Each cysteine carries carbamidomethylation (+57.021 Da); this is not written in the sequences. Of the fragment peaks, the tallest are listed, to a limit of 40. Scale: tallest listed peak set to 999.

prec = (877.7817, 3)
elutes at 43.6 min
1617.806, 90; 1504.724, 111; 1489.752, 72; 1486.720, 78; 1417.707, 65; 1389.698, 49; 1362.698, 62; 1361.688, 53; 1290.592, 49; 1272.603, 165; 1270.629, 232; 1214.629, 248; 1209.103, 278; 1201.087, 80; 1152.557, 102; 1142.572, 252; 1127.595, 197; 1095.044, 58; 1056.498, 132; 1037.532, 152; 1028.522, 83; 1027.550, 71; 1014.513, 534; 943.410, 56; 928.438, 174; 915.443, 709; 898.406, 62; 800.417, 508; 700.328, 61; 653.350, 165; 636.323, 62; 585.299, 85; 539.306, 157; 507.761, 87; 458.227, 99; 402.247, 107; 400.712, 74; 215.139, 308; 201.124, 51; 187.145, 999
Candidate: TILDDLRAEDQFSLVDFNHNIR (99%)
Calculated mass: 2630.3089 Da | Precursor mass error: +5.5 ppm | Matched intensity: 88% | Cleavages seen: 15 of 21
Annotation: 187.15 is a2; 201.12 is int(SL); 215.14 is b2; 400.71 is y6²⁺; 402.25 is y3; 458.23 is y7²⁺; 507.76 is y8²⁺; 539.31 is y4; 636.32 is y5-NH3; 653.35 is y5; 800.42 is y6; 915.44 is y7; 1014.51 is y8; 1027.55 is b9; 1028.52 is y17-H2O²⁺; 1037.53 is y17²⁺; 1095.04 is y18²⁺; 1127.60 is y9; 1142.57 is b10; 1152.56 is y19²⁺; 1209.10 is y20²⁺; 1214.63 is y10; 1270.63 is b11; 1361.69 is y11; 1362.70 is y11 13C; 1389.70 is a12; 1417.71 is b12; 1486.72 is b13-H2O; 1489.75 is y12; 1504.72 is b13; 1617.81 is b14

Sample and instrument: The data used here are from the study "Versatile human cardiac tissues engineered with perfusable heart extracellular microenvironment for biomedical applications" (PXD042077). Biological source: Sus scrofa domesticus. Porcine hearts decellularized and processed to ECM hydrogel; bottom-up proteomics digestion; LC-MS/MS on Q Exactive HF. Enzymatic digestion was performed using trypsin. Which instrument and fragmentation? Q Exactive HF and HCD.